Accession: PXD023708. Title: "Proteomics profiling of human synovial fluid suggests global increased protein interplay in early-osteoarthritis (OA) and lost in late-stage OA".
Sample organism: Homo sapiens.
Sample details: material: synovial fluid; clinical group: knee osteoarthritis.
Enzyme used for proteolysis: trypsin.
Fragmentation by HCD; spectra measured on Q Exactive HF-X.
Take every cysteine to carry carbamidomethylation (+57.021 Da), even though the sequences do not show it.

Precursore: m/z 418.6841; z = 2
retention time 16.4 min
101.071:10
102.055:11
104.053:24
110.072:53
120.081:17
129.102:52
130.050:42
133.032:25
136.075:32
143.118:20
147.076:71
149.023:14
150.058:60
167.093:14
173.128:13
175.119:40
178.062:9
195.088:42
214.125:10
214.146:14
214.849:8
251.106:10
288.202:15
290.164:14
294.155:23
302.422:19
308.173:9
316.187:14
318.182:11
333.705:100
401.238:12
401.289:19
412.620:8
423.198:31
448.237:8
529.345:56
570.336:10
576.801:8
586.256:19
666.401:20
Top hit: GHVEYTM
Estimated confidence: 98%
Mods: none; Chemical formula: C36H53N9O12S; Calculated mass: 835.3534 Da; Matched intensity: 32%; Bond coverage: 5 of 6; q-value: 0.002; Observed mass: 835.354 Da
Fragment ions: 102.055 imm(E), 104.053 imm(M), 110.072 imm(H), 136.075 imm(Y), 150.058 y1, 167.093 a2, 195.088 b2, 251.106 y2, 294.155 b3, 423.198 b4, 586.256 b5